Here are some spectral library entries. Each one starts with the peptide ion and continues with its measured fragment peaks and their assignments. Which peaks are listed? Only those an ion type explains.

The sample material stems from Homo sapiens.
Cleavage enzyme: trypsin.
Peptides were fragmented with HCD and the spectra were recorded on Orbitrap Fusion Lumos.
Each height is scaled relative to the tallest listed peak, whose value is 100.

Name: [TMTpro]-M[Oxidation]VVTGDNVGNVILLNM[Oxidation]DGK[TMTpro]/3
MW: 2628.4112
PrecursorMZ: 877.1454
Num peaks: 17
451.320 39 y1
508.342 76 y2
623.369 58 y3
650.387 100 b3
751.435 35 b4
770.404 27 y4
820.449 47 y5-CH4SO
884.447 63 y5
923.482 35 b6
933.533 32 y6-CH4SO
997.531 35 y6
1037.526 65 b7
1046.617 34 y7-CH4SO
1110.614 34 y7
1136.594 37 b8
1307.658 30 b10
1406.727 20 b11
Assignment confidence: 99%

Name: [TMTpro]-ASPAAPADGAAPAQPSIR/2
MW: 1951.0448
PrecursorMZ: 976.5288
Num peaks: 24
175.119 8 y1
305.214 6 intact tag
348.256 8 a1
376.251 38 b1
435.289 5 a2
455.261 8 y4-NH3
463.284 47 b2
472.288 14 y4
603.379 6 a4
631.374 24 b4
674.416 10 a5
702.411 39 b5
768.436 18 y7
839.473 6 y8
967.531 100 y10
985.528 19 b8
1082.559 6 y11
1113.586 7 b10
1184.625 13 b11
1250.650 65 y13
1321.686 17 y14
1392.723 6 y15
1489.776 51 y16
1576.809 27 y17
Assignment confidence: 99%